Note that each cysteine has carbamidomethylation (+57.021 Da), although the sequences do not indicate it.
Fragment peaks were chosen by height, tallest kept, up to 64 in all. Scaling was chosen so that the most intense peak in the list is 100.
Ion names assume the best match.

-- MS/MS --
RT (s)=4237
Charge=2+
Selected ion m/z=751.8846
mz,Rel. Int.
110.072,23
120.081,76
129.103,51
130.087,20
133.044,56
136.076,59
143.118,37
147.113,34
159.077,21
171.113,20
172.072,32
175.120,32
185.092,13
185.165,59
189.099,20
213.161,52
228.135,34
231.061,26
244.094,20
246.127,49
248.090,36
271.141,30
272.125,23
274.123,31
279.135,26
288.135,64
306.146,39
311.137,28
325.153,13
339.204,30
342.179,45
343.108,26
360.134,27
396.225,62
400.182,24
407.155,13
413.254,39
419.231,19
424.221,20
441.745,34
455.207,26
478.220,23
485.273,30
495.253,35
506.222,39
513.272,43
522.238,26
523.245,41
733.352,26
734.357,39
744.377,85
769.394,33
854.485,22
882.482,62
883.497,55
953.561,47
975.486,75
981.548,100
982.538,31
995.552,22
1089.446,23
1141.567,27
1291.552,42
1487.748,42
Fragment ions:
147.113 → y1
995.552 → y10
159.077 → b2
306.146 → b3
129.103 → y1-18
130.087 → y1-17
288.135 → b3-18
110.072 → H immonium
120.081 → F immonium
Sequence: GTFDSGLNGGVHLTK
Probability: 0.70
Other contenders: GTFDSLGNGGVHLTK - 0.20
Precursor neutral mass: 1501.755 Da

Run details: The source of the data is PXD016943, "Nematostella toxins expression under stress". The biological material was derived from Nematostella vectensis. Three female polyps per tube frozen in liquid nitrogen, lysed in 8 M urea/400 mM ammonium bicarbonate, centrifuged, BCA assay; 10 µg protein analysed by LC-MS/MS on Q Exactive Plus, label-free quantification, technical triplicates. Sample details: material: whole polyps (3 females pooled); strain: North Carolina population; treatment: control (20 °C, normal conditions). Digested with trypsin. The spectra were recorded with HCD fragmentation.